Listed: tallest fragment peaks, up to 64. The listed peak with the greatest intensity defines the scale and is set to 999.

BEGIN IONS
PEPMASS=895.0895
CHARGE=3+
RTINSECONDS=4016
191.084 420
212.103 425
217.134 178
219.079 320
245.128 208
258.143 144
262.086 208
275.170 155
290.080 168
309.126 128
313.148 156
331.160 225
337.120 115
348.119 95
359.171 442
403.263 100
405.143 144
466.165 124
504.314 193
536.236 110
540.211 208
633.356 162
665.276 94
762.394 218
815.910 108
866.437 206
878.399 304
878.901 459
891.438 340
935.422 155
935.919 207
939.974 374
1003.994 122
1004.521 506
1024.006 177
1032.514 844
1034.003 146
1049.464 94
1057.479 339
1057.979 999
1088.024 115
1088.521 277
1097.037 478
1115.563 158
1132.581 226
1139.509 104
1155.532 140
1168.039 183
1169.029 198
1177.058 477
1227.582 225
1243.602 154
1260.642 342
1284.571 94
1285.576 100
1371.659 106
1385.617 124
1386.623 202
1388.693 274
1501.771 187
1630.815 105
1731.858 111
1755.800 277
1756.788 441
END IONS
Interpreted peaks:
* 275.170 = y2
* 403.263 = y3
* 504.314 = y4
* 633.356 = y5
* 762.394 = y6
* 891.438 = y7
* 1004.521 = y8
* 1132.581 = y9
* 1260.642 = y10
* 1388.693 = y11
* 1501.771 = y12
* 1630.815 = y13
* 815.910 = y13++
* 1731.858 = y14
* 866.437 = y14++
* 939.974 = y15++
* 1003.994 = y16++
* 1032.514 = y17++
* 1097.037 = y18++
* 1177.058 = y19++
* 1227.582 = y20++
* 331.160 = b4
* 258.143 = y2-NH3
* 1115.563 = y9-NH3
* 1243.602 = y10-NH3
* 1371.659 = y11-NH3
* 1024.006 = y17-NH3++
* 1088.024 = y18-H2O++
* 1088.521 = y18-NH3++
* 1168.039 = y19-H2O++
* 212.103 = b3-H2O
* 313.148 = b4-H2O
* 262.086 = int. TC(+57.02)
* 290.080 = int. C(+57.02)E
Best candidate: ASATC(+57.02)EGQFTELQQQLEEETKQK 0.99
Mods: carbamidomethylation on C5 | Calculated mass: 2682.2443 Da | Precursor error: +0.9 ppm | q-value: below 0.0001 | Precursor neutral mass: 2682.247 Da
Probably co-isolated: SMEGYPFNPC(+57.02)LTEAQYKEMEEK, 3+, precursor 894.39. Ions: b2 219.079, b3 348.119, b4 405.143, y4 536.236, y5 665.276, y9 1155.532, y10 1284.571, y11 1385.617

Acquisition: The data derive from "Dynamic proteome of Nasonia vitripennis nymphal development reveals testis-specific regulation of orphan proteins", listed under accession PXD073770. Source organism: Nasonia vitripennis. Digested with trypsin. The experiment used Q Exactive HF as its mass spectrometer.